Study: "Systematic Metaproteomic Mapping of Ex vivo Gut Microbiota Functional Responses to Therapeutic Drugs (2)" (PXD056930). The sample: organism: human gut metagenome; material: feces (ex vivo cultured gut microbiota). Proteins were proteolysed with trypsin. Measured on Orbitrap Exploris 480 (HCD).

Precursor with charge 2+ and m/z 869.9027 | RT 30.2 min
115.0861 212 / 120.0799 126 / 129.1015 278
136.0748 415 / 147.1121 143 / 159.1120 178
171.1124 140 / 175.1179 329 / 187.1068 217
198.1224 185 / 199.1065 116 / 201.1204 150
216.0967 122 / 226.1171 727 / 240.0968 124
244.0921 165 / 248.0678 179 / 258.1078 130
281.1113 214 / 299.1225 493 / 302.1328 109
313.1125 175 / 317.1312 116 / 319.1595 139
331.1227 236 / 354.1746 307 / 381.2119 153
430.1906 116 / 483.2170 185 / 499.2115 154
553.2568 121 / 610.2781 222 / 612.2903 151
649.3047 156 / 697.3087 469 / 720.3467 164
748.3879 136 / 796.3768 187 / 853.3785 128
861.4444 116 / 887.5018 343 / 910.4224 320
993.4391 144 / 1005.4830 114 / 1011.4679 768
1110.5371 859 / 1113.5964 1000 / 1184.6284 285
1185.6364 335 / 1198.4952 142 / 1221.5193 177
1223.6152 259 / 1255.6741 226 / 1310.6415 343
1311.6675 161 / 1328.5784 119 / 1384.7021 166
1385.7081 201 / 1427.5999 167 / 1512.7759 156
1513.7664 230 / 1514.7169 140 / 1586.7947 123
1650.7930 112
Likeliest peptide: TPITQEDTSDTLMMR [0.90]
Mods: none; Molecular formula: C70H119N19O28S2; Mass error: -0.3 ppm
Peak assignments:
y1: 175.1179
y7: 853.3785
y10: 1198.4952
y12: 1427.5999
b2: 199.1065
a2: 171.1124